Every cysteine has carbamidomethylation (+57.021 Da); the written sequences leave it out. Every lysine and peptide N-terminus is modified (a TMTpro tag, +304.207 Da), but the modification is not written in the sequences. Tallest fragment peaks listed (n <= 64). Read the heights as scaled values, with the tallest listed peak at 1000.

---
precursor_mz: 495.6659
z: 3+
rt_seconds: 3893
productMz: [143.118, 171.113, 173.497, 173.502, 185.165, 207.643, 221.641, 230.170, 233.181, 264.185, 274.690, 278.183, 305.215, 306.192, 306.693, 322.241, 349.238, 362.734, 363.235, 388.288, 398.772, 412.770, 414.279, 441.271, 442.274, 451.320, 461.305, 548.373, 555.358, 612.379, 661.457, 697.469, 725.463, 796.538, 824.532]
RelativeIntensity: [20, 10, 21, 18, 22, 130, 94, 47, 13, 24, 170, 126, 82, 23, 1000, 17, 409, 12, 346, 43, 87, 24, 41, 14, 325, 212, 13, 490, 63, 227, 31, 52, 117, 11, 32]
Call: HIGLIPVK, low, 45%; or HIGLIVPK, low, 40%; or something unlisted, very low, 15%
Fragment matches for the leading candidate: y1 +K = 451.32; b1 +H = 442.27; b1^2 = 221.64; b2 +I = 555.36; b2^2 = 278.18; b3 +G = 612.38; b3^2 = 306.69; b4 +L = 725.46; b4^2 = 363.24; a1 = 414.28; a4 = 697.47; int(IG-CO) = 143.12; int(IG) = 171.11; whole tag = 305.22

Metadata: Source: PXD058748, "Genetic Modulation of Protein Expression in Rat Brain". In terms of species, the sample is from Rattus norvegicus. Sample conditions: material: whole brain. Protease for the digest: trypsin. Recorded with HCD fragmentation (instrument: Orbitrap Fusion).